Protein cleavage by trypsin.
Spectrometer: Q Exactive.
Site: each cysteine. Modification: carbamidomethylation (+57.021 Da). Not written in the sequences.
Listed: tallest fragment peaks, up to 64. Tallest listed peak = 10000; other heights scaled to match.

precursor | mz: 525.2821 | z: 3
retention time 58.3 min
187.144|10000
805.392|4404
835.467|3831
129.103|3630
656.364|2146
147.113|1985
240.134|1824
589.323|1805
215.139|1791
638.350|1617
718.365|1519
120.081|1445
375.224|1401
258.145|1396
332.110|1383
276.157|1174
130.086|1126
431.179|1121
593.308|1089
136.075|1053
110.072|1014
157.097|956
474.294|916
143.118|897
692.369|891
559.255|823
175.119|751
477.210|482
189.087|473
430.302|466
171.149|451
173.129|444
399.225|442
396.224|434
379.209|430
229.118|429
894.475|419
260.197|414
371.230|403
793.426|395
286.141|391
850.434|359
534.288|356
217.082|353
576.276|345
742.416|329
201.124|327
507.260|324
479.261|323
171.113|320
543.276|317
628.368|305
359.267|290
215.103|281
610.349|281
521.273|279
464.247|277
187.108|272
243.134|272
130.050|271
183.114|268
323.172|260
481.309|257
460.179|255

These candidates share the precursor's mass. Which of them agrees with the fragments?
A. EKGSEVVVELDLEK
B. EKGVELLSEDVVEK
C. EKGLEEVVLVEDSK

Best fit: B
Per candidate, the matched b and y ions number 4 for A, 10 for B and 2 for C.

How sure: almost certain, 99%
Explained peaks:
147.113: y1 +K
276.157: y2 +E
375.224: y3 +V
474.294: y4 +V
589.323: y5 +D
718.365: y6 +E
805.392: y7 +S
258.145: b2 +EK
543.276: b5 +GVE
656.364: b6 +L
129.103: y1-H2O
130.086: y1-NH3
240.134: b2-H2O
396.224: b4-H2O
638.350: b6-H2O
628.368: a6
286.141: int GVE
332.110: int SED
399.225: int GVEL
431.179: int SEDV